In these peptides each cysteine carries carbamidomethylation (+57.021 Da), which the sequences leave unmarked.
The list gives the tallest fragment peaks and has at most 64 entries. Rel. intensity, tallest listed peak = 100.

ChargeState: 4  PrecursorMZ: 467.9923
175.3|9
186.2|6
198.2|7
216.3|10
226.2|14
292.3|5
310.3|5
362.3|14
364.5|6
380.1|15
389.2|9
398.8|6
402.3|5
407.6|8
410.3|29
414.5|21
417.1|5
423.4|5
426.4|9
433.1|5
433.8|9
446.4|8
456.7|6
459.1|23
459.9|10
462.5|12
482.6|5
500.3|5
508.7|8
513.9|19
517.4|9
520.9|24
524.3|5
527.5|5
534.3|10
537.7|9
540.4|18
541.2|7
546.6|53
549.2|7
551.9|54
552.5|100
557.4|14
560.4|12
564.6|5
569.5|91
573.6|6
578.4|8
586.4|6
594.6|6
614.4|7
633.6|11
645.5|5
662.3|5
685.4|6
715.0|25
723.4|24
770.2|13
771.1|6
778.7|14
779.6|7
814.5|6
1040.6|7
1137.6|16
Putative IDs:
1. SKPQYKPPEEKMNHR, probability 0.99
PTMs: none
Elemental formula: C81H129N25O24S
Error: +2.0 ppm
Matched intensity: 35%
Backbone bonds with an ion: 10 of 14
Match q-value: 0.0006
Source protein: Microtubule-associated protein 6 (MAP6, A0A6J0V473)
Protein positions: 300-314
Observed mass: 1867.940 Da
Order not fixed by the main ion series: S1-K2, P3-Q4, P8-E9, N13-H14
Ion assignments:
175.3|9 y(1)
186.2|6 ?
198.2|7 b(2)-H2O
216.3|10 b(2)
226.2|14 ?
292.3|5 ?
310.3|5 ?
362.3|14 ?
364.5|6 ?
380.1|15 y(9)³⁺
389.2|9 ?
398.8|6 ?
402.3|5 ?
407.6|8 ?
410.3|29 ?
414.5|21 ?
417.1|5 ?
423.4|5 b(4)-H2O
426.4|9 y(3)
433.1|5 ?
433.8|9 ?
446.4|8 ?
456.7|6 ?
459.1|23 ?
459.9|10 ?
462.5|12 ?
482.6|5 ?
500.3|5 ?
508.7|8 ?
513.9|19 ?
517.4|9 ?
520.9|24 y(8)²⁺
524.3|5 ?
527.5|5 ?
534.3|10 ?
537.7|9 ?
540.4|18 ?
541.2|7 ?
546.6|53 ?
549.2|7 ?
551.9|54 y(13)³⁺
552.5|100 ?
557.4|14 y(4)
560.4|12 ?
564.6|5 ?
569.5|91 y(9)²⁺
573.6|6 ?
578.4|8 ?
586.4|6 b(5)-H2O
594.6|6 ?
614.4|7 ?
633.6|11 y(10)²⁺
645.5|5 ?
662.3|5 ?
685.4|6 y(5)
715.0|25 y(11)²⁺
723.4|24 ?
770.2|13 ?
771.1|6 ?
778.7|14 ?
779.6|7 ?
814.5|6 y(6)
1040.6|7 y(8)
1137.6|16 y(9)

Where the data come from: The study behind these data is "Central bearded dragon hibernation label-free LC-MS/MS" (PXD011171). Origin (species): Pogona vitticeps. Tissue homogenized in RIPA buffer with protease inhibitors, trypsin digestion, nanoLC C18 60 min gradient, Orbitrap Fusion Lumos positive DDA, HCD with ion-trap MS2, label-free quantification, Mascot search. Digest: trypsin. Instrument for these spectra: Orbitrap Fusion Lumos. Expect fragment mass errors of up to 0.5 m/z.